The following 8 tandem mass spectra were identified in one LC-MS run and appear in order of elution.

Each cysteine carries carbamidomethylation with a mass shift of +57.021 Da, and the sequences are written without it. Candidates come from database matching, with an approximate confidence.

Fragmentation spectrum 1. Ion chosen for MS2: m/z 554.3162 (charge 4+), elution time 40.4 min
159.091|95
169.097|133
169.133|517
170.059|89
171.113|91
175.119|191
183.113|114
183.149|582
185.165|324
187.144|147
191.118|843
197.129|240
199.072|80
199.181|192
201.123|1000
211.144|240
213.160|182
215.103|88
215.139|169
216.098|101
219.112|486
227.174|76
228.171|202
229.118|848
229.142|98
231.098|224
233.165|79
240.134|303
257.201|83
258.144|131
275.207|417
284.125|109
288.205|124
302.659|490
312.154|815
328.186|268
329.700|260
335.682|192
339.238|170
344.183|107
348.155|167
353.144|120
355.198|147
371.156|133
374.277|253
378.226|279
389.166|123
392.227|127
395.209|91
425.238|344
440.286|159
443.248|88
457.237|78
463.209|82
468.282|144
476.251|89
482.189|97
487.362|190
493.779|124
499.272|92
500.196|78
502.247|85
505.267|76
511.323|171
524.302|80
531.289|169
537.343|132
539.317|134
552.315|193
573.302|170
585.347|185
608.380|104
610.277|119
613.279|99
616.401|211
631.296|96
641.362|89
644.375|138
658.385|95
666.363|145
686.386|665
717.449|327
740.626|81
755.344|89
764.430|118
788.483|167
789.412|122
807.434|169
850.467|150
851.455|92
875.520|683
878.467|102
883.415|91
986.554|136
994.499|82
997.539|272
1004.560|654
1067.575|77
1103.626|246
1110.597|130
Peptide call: FAEKPIPVDLVESATEIVKK at M+1
P(correct): 99%
Source protein: glutamate synthase (NADH) (A0A068Y3C2)
Annotated peaks:
191.118: a2
219.112: b2
275.207: y2
312.154: PVD internal
328.186: VDL internal
339.238: KPI internal
344.183: TEI internal
348.155: b3
355.198: EKP internal
374.277: y3
389.166: ESAT internal
392.227: b7^2
425.238: IPVD internal
443.248: TEIV internal
468.282: EKPI internal
476.251: b4
487.362: y4
493.779: y9-18^2
499.272: b9^2
552.315: y10^2
573.302: b5
616.401: y5
666.363: y12^2
686.386: b6
717.449: y6
764.430: y14^2
788.483: y7
875.520: y8
986.554: y9-18
997.539: b9
1004.560: y9
1103.626: y10

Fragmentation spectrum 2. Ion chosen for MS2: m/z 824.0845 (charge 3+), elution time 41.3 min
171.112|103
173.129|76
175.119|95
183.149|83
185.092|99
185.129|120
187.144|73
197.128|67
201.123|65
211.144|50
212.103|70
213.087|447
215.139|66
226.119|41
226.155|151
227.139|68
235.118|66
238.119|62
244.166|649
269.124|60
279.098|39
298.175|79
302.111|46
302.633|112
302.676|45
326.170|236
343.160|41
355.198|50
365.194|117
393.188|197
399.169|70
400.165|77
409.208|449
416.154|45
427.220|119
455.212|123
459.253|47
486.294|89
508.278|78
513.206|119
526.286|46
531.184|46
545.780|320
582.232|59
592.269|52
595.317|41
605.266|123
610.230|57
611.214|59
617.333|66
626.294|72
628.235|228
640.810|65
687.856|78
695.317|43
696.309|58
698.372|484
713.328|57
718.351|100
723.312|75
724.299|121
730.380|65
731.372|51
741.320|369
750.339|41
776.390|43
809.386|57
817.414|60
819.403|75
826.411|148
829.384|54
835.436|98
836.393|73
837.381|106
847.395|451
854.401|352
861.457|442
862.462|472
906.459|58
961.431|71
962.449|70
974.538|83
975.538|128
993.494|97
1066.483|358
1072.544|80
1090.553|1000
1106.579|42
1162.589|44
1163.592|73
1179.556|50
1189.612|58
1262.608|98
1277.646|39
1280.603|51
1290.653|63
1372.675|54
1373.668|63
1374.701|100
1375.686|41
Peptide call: LPDWNDIPDITVPSAHPDLEPK at M+1
P(correct): 98%
Source protein: Actin protein 10 (EmuJ_000151250, A0A087VZQ1)
Annotated peaks:
173.129: TV-28 internal
183.149: a2
185.092: PS internal
187.144: IT-28 internal
197.128: VP internal
201.123: TV internal
211.144: b2
213.087: PD internal
215.139: IT internal
226.155: y2-18
227.139: y2-17
235.118: HP internal
244.166: y2
298.175: a3
302.111: DW internal
326.170: b3
343.160: NDI internal
355.198: y3-18
393.188: PSAH internal
399.169: PDW internal
409.208: y7-18^2
416.154: DWN internal
427.220: PDIT internal
455.212: PDLE internal
486.294: y4
513.206: PDWN internal
526.286: PDITV internal
531.184: DWND internal
545.780: y10^2
595.317: y11^2
605.266: PSAHPD internal
626.294: b5
628.235: PDWND internal
698.372: y6
713.328: a6
723.312: b6-18
724.299: b6-17
741.320: b6
817.414: y7-18
826.411: a7
835.436: y7
836.393: b7-18
837.381: b7-17
854.401: b7
906.459: y8
993.494: y9
1066.483: b9
1072.544: y19^2
1090.553: y10
1179.556: b10
1189.612: y11
1262.608: b11-18
1280.603: b11
1290.653: y12

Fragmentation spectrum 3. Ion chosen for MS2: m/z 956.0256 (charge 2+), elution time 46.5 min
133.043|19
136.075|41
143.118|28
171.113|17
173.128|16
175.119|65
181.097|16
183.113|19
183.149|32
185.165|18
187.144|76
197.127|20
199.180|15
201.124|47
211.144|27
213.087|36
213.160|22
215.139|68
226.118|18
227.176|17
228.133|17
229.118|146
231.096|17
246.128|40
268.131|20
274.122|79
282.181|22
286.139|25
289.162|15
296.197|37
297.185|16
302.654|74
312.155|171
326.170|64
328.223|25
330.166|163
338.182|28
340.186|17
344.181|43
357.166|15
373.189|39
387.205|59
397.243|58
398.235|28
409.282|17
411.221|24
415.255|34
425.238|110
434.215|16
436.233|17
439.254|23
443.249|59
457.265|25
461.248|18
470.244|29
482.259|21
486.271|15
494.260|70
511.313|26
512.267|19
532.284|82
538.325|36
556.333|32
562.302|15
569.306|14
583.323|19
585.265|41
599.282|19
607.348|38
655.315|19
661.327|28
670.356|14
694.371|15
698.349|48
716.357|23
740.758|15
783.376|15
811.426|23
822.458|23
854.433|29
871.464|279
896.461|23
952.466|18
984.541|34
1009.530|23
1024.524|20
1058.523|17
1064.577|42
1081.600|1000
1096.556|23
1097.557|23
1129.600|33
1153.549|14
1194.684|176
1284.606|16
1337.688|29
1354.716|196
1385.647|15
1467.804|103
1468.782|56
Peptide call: VETILCLPIPLEAATNR at M+1
P(correct): 99%
Source protein: Ubiquitin carboxyl-terminal hydrolase (EmuJ_000095700, A0A087VYJ9)
Annotated peaks:
133.043: Imm-C(cam)
175.119: y1
183.149: LP-28 internal
187.144: TI-28 internal
197.127: TI-18 internal
199.180: IL-28 internal
201.124: a2
211.144: LP internal
213.087: ET-18 internal
215.139: TI internal
227.176: IL internal
229.118: b2
231.096: ET internal
246.128: LC-28 internal
274.122: LC internal
289.162: y2
312.155: b3-18
326.170: ETI-18 internal
328.223: TIL internal
330.166: b3
340.186: PLE internal
344.181: ETI internal
387.205: ILC internal
411.221: PLEA internal
415.255: a4
425.238: b4-18
436.233: y8^2
443.249: b4
457.265: ETIL internal
461.248: y4
482.259: PLEAA internal
532.284: y5
538.325: b5-18
556.333: b5
661.327: y6
698.349: b6-18
716.357: b6
854.433: y8-17
871.464: y8
984.541: y9
1064.577: y10-17
1081.600: y10
1194.684: y11
1337.688: y12-17
1354.716: y12
1467.804: y13

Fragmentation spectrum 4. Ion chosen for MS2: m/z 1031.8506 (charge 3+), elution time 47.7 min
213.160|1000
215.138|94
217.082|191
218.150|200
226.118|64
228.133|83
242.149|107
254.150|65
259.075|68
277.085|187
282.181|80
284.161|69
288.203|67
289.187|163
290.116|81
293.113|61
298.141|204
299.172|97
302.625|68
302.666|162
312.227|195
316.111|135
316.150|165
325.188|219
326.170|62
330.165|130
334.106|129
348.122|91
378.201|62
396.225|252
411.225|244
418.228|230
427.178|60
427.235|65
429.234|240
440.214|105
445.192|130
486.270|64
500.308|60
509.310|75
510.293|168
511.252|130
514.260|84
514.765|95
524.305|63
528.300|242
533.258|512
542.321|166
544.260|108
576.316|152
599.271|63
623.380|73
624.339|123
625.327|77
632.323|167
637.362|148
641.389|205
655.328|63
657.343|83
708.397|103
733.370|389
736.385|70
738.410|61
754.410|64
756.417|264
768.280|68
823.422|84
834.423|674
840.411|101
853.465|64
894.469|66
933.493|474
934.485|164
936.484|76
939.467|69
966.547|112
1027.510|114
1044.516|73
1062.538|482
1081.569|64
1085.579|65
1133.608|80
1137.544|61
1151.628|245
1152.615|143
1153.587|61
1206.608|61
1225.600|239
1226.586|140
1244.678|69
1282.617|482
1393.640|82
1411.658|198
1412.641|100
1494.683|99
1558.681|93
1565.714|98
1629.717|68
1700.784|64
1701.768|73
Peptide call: VLVSEIDPINALQAAM[Oxidation]EGYEVTTVDEAAK at M+1
P(correct): 99%
Source protein: Adenosylhomocysteinase (EmuJ_000076900, A0A087VXV3)
Annotated peaks:
213.160: b2
217.082: SE internal
218.150: y2
228.133: IN internal
242.149: LQ internal
259.075: M[Oxidation]E-18 internal
277.085: M[Oxidation]E internal
289.187: y3
290.116: AAM[Oxidation] internal
293.113: YE internal
298.141: VSE-18 internal
299.172: INA internal
312.227: b3
316.111: DEA internal
316.150: VSE internal
325.188: PIN internal
326.170: IDP internal
330.165: SEI internal
334.106: M[Oxidation]EG internal
348.122: AM[Oxidation]E internal
396.225: PINA internal
418.228: y4
429.234: LVSE internal
440.214: DPIN internal
445.192: SEID internal
500.308: a5
509.310: PINAL internal
510.293: b5-18
528.300: b5
533.258: y5
623.380: b6-18
632.323: y6
637.362: PINALQ internal
641.389: b6
733.370: y7
738.410: b7-18
756.417: b7
834.423: y8
853.465: b8
933.493: y9
966.547: b9
1044.516: y10-18
1062.538: y10
1133.608: b11-18
1151.628: b11
1225.600: y11
1226.586: y23^2
1282.617: y12
1393.640: y13-18
1411.658: y13
1558.681: y14
1629.717: y15
1700.784: y16

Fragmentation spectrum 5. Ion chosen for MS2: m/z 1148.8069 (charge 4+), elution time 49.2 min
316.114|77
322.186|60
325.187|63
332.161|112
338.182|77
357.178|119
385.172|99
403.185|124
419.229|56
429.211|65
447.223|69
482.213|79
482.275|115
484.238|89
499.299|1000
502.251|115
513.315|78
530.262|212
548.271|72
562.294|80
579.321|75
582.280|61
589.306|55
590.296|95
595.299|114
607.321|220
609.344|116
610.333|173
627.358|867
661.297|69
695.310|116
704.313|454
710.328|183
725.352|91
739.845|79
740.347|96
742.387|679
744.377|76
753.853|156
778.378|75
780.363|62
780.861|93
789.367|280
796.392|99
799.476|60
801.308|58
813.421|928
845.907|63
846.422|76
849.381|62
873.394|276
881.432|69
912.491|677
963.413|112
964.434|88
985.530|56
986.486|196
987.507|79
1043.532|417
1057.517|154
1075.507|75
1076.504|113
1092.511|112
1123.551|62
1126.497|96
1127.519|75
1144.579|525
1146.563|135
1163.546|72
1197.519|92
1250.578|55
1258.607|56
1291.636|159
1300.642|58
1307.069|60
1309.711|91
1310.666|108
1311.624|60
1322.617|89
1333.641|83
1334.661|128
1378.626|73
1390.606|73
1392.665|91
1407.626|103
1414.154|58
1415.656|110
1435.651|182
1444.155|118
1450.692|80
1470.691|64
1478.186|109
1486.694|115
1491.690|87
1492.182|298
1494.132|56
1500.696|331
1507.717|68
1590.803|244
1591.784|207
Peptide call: QDILHPCDIAEDVAIAYGYDRVEENLPTTFTMVADQPLNR at M+2
P(correct): 99%
Source protein: Phenylalanine--tRNA ligase beta subunit (EmuJ_000491900, A0A068Y3E8)
Annotated peaks:
316.114: AED internal
325.187: NLP internal
332.161: TMV internal
357.178: b3
419.229: AIAY internal
447.223: PTTF internal
482.275: y4-17
499.299: y4
548.271: PTTFT internal
582.280: b10^2
589.306: b5-18
590.296: b5-17
607.321: b5
610.333: y5-17
627.358: y5
695.310: b12-18^2
704.313: b12^2
725.352: y6-17
742.387: y6
753.853: b13^2
780.363: b14-18^2
780.861: b14-17^2
789.367: b14^2
796.392: y7-17
813.421: y7
845.907: b15^2
881.432: b16^2
912.491: y8
1043.532: y9
1075.507: b9-17
1076.504: b9-17+i
1092.511: b9
1144.579: y10
1163.546: b10
1291.636: y11
1322.617: b23^2
1333.641: y23^2
1378.626: b24-17^2
1390.606: b12-17
1407.626: b12
1435.651: b25-17^2
1444.155: b25^2
1450.692: y25^2
1491.690: b26-18^2
1492.182: b26-17^2
1500.696: b26^2
1590.803: y14

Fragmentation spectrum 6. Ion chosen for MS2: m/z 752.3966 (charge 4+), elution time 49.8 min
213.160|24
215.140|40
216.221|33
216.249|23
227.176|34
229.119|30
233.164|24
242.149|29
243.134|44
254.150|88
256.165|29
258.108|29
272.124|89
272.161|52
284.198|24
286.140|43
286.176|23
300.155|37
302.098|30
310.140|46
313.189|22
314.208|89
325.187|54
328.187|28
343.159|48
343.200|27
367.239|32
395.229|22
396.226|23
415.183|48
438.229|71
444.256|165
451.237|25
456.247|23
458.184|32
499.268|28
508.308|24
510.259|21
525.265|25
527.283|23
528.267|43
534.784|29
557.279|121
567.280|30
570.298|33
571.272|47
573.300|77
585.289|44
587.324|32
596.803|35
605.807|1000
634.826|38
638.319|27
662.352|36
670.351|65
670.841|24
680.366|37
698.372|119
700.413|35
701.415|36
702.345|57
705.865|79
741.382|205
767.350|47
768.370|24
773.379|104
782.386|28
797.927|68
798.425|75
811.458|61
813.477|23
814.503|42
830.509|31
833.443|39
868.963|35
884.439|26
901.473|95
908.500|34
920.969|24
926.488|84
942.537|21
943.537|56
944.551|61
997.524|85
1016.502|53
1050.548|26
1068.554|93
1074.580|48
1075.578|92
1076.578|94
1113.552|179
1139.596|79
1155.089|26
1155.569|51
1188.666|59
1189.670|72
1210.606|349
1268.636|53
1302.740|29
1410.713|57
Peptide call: LGDELGLLDAAAEAAIASLPPDKAEEPTAR at M+2
P(correct): 99%
Source protein: long-chain-fatty-acid--CoA ligase (EmuJ_000376500, A0A068XW80)
Annotated peaks:
215.140: EL-28 internal
227.176: LL internal
229.119: LD internal
243.134: EL internal
254.150: IAS-18 internal
256.165: AAI internal
258.108: DAA internal
272.124: AAE internal
272.161: IAS internal
284.198: LGL internal
286.140: b3
300.155: ELG internal
302.098: GDE internal
310.140: PPD internal
343.159: y6-17^2
343.200: AIAS internal
395.229: SLPP internal
415.183: b4
444.256: y4
451.237: y8^2
510.259: b5-18
528.267: b5
557.279: y10^2
567.280: b6-18
573.300: y5
585.289: b6
596.803: y11-18^2
605.807: y11^2
638.319: PPDKAE internal
662.352: y12^2
680.366: b7-18
698.372: b7
702.345: y6
705.865: y13^2
741.382: y14^2
773.379: y7
797.927: y15^2
798.425: y15^2+i
811.458: b8
833.443: y16^2
868.963: y17^2
901.473: y8
926.488: b9
997.524: b10
1016.502: y9
1050.548: b11-18
1068.554: b11
1113.552: y10
1139.596: b12
1210.606: y11
1268.636: b13
1410.713: b15

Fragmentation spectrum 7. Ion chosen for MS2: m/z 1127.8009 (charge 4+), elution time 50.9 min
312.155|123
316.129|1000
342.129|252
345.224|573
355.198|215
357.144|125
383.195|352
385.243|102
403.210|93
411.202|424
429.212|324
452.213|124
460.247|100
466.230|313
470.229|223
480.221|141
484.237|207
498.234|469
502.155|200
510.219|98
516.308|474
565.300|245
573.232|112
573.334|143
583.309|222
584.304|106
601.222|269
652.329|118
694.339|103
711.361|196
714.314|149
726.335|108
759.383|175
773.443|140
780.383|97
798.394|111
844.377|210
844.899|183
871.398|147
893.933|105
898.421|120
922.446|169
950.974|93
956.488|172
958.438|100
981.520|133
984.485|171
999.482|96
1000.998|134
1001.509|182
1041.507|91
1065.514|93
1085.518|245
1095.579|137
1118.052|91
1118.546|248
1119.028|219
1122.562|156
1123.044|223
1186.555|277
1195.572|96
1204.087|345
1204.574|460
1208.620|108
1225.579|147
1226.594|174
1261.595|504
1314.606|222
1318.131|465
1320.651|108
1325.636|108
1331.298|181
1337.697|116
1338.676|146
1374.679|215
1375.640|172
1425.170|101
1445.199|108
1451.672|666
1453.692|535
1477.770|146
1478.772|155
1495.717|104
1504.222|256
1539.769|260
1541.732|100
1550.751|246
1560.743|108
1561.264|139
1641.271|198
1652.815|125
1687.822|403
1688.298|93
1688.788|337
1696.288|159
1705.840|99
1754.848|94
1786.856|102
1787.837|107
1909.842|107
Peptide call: EWLSPGDLTVQCLTGTLLDYNETLVHVHQTYYQDLMPR at M+2
P(correct): 95%
Source protein: Exocyst complex component 3 (EmuJ_000970300, A0A068YBW3)
Annotated peaks:
316.129: b2
355.198: LSPG internal
385.243: GTLL internal
403.210: y3
411.202: b3-18
429.212: b3
484.237: PGDLT internal
498.234: b4-18
583.309: PGDLTV internal
726.335: y11^2
759.383: y6
893.933: y14^2
898.421: b8
922.446: y7
999.482: b9
1000.998: y16^2
1065.514: y17^2
1085.518: y8
1122.562: y18^2
1123.044: parent-17^4
1186.555: y9
1195.572: b31^3
1204.087: y19^2
1226.594: b11
1261.595: y20^2
1314.606: y10
1318.131: y21^2
1374.679: y22^2
1445.199: y24-17^2
1451.672: y11
1453.692: y24^2
1495.717: y25-17^2
1504.222: y25^2
1550.751: y12
1687.822: y13
1696.288: y28-17^2
1786.856: y14

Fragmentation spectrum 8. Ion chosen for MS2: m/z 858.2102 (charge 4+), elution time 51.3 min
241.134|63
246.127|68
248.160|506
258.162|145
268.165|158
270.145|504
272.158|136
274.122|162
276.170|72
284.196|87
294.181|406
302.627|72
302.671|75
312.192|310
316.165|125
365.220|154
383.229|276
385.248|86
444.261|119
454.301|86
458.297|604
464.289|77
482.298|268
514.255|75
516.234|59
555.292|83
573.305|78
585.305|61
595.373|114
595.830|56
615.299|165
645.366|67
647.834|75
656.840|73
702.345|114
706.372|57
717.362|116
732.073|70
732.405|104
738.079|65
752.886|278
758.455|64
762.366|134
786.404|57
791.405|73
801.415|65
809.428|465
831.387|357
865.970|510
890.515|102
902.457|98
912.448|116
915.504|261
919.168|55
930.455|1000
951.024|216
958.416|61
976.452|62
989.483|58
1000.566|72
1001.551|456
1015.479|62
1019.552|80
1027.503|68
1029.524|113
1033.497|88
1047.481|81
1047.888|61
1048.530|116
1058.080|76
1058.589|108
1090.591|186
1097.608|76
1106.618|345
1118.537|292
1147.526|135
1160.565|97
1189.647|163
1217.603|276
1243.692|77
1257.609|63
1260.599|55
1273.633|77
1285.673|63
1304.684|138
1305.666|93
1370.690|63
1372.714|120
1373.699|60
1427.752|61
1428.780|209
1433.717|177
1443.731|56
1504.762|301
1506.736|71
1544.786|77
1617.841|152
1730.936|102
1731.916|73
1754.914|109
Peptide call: TSVPAFKEEEVPLTAVIIAEDVAERFEPITK at M+1
P(correct): 99%
Source protein: Translation initiation factor eIF2B subunit epsilon (EmuJ_001094700, A0A068YLY1)
Annotated peaks:
248.160: y2
268.165: VPA internal
270.145: b3-18
272.158: TAV internal
276.170: FK internal
284.196: AVI internal
294.181: PLT-18 internal
312.192: PLT internal
316.165: PAF internal
383.229: PLTA internal
444.261: PAFK internal
458.297: y4
482.298: PLTAV internal
573.305: PAFKE internal
585.305: b6-18
702.345: PAFKEE internal
717.362: y12^2
738.079: y20^3
752.886: y13^2
791.405: b15-18^2
809.428: y14^2
865.970: y15^2
890.515: y7
915.504: y16^2
951.024: y17^2
989.483: b9
1001.551: y18^2
1019.552: y8
1047.888: y28^3
1058.080: y19^2
1058.589: y19^2+i
1090.591: y9
1097.608: y20-18^2
1106.618: y20^2
1118.537: b10
1189.647: y10
1217.603: b11
1304.684: y11
1427.752: b13
1433.717: y12
1504.762: y13
1617.841: y14
1730.936: y15

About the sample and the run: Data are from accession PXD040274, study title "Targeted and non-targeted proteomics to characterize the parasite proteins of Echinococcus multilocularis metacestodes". Material from Echinococcus multilocularis was analysed. Vesicle tissue lysed in 8 M urea, reduced, alkylated, short SDS-PAGE, lane cut into five slices, in-gel trypsin digestion; nanoLC C18 40-min gradient on Q Exactive, data-dependent top-10 label-free acquisition. Conditions of this sample: material: metacestode vesicle tissue; method: nanoLC C18, Q Exactive, data-dependent label-free. The peptides result from digestion with trypsin. Fragmented using HCD.